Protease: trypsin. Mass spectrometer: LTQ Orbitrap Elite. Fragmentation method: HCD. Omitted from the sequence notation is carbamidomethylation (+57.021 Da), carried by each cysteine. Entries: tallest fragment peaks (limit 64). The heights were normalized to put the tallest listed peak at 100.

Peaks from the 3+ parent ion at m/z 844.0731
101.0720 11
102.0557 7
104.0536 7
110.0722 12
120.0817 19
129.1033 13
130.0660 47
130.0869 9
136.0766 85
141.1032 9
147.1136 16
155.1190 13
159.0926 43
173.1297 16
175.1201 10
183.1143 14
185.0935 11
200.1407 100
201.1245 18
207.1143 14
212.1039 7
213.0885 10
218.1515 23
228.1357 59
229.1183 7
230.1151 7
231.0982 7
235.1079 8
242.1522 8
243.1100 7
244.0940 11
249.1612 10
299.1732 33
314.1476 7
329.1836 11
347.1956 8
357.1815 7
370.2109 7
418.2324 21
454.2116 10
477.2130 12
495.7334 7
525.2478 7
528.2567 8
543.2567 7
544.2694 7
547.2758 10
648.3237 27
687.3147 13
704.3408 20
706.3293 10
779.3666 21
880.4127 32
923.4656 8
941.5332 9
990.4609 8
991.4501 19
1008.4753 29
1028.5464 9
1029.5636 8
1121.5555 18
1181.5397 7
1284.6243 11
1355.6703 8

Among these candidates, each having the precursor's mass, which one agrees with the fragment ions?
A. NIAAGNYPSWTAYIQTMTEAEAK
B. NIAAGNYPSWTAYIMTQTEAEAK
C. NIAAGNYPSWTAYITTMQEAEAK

A fits best.

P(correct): 99%
Peak annotations: 147.1136 y1, 218.1515 y2, 347.1956 y3, 418.2324 y4, 547.2758 y5, 648.3237 y6, 779.3666 y7, 880.4127 y8, 1008.4753 y9, 1121.5555 y10, 1284.6243 y11, 1355.6703 y12, 228.1357 b2, 299.1732 b3, 370.2109 b4, 704.3408 b7, 129.1033 y1-H2O, 130.0869 y1-NH3, 201.1245 y2-NH3, 329.1836 y3-H2O, 990.4609 y9-H2O, 991.4501 y9-NH3, 495.7334 y9-H2O^2, 687.3147 b7-NH3, 200.1407 a2, 185.0935 internal PS, 207.1143 internal AY-CO, 212.1039 internal QT-H2O, 213.0885 internal TE-H2O, 230.1151 internal QT, 231.0982 internal TE, 235.1079 internal AY, 242.1522 internal IQ, 243.1100 internal AGN, 314.1476 internal AAGN, 543.2567 internal PSWTA, 706.3293 internal PSWTAY, 101.0720 Imm-Q, 102.0557 Imm-E, 104.0536 Imm-M, 136.0766 Imm-Y, 159.0926 Imm-W